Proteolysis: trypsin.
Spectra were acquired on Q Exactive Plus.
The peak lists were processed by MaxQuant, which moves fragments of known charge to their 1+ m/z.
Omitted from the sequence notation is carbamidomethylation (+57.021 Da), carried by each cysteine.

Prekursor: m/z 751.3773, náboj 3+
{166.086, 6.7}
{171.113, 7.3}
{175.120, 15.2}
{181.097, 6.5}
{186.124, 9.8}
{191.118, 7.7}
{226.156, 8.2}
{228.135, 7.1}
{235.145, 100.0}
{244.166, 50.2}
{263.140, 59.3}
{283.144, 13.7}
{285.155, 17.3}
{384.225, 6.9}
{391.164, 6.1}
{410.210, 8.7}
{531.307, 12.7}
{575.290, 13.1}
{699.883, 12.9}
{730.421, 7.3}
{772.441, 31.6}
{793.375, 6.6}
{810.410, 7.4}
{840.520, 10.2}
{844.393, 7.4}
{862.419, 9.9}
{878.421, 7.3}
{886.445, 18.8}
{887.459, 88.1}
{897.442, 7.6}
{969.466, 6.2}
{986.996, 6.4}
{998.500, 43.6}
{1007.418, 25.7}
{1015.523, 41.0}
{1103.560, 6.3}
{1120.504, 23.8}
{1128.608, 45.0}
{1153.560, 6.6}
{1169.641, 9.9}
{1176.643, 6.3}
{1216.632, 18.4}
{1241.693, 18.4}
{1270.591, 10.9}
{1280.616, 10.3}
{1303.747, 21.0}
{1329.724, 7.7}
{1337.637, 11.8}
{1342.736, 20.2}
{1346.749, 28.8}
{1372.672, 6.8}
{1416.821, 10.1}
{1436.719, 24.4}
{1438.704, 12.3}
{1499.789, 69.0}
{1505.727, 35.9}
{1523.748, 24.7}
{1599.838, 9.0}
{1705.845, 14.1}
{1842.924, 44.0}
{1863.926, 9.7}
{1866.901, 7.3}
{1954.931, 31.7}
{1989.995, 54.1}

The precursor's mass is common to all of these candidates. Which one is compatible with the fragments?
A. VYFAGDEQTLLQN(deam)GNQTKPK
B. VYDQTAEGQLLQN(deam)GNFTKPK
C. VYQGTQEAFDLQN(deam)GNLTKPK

Option: A; peptide: VYFAGDEQTLLQN(deam)GNQTKPK.

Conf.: 0.98
Peak annotations:
  226.156 y2-H2O
  235.145 a2
  244.166 y2
  263.140 b2
  391.164 FAGD internal
  410.210 b3
  772.441 y7
  886.445 y16++
  887.459 y8
  986.996 y18-NH3++
  998.500 y9-NH3
  1015.523 y9
  1128.608 y10
  1241.693 y11
  1342.736 y12
  1599.838 y14
  1842.924 y17
  1989.995 y18